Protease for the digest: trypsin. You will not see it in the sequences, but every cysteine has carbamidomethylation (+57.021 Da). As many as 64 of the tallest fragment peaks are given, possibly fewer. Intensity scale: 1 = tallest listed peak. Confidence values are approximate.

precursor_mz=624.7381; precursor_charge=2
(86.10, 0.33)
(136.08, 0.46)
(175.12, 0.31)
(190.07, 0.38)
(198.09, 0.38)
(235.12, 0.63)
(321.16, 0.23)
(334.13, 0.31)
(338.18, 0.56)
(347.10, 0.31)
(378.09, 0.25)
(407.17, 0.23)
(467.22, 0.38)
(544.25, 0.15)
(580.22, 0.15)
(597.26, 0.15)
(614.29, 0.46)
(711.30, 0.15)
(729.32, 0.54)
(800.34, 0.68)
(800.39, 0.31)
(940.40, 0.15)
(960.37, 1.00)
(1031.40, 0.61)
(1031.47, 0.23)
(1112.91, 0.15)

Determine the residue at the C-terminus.
R, arginine.

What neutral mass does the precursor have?
1247.462 Da, the result of (m/z minus 1.00728) times 2.

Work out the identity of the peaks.
338.18 y2, 467.22 y3, 614.29 y4, 729.32 y5, 800.34 y6, 960.37 y7, 321.16 y2-NH3, 597.26 y4-NH3, 711.30 y5-H2O, 190.07 a2, 136.08 Y immonium

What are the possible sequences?
GCACADFEYR
Chance of being right: 99%